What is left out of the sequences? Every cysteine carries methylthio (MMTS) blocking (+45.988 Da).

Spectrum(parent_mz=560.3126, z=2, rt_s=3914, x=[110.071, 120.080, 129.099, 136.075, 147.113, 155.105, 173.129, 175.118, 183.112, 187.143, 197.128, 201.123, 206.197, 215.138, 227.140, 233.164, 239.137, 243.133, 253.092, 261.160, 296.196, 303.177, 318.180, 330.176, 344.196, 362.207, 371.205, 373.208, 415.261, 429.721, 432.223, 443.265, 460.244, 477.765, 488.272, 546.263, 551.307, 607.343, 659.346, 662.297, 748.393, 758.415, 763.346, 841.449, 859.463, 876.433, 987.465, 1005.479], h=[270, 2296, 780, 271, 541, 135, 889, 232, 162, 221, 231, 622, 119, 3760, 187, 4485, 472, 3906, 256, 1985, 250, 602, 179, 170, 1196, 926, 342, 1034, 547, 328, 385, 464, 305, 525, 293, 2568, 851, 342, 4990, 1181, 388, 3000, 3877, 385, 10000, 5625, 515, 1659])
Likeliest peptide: FLTVINEQR (confident, 99%)
Chemical formula: C50H82N14O15; Calculated monoisotopic mass: 1118.6084 Da; Share of listed intensity explained: 62%; Cleavages seen: 7 of 8; Neutral mass: 1118.611 Da
Interpreted peaks: 859.463: y7, 659.346: y5, 233.164: a2, 215.138: int(LT), 758.415: y6, 546.263: y4, 120.080: F immonium, 261.160: b2, 344.196: b3-H2O, 362.207: b3, 173.129: int(TV-CO), 551.307: parent-H2O²⁺, 201.123: int(TV), 303.177: y2, 443.265: b4-H2O, 841.449: y7-H2O, 432.223: y3, 175.118: y1, 197.128: int(LT-H2O), 187.143: int(LT-CO), 330.176: y5²⁺, 183.112: int(TV-H2O)

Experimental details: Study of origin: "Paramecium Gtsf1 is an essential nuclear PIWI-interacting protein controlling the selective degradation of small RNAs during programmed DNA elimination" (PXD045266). Sampled organism(s): Paramecium triaurelia. Sample conditions: strain: 51; material: whole cells; time: about 1.5 h before onset of autogamy; extract: anti-FLAG immunoprecipitation. Proteins were subjected to digestion with trypsin. The instrument was LTQ Orbitrap Elite.